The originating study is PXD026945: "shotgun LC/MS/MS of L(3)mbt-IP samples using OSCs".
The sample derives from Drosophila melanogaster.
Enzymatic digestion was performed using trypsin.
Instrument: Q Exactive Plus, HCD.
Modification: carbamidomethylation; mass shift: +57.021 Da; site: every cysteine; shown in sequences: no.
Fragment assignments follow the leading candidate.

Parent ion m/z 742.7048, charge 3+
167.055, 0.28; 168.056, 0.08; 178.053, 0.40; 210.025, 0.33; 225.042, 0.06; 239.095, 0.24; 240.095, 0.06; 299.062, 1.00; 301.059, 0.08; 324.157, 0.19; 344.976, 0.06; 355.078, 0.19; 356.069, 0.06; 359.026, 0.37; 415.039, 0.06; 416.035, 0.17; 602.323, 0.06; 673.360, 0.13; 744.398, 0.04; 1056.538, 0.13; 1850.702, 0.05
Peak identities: 602.323 = y_6, 673.360 = y_7, 744.398 = y_8, 1056.538 = y_11
Plausible peptides:
1) TSDGKGTPPSLEPTNAAANQAAK | low, 60%
2) anything else | low, 40%
Observed mass: 2225.093 Da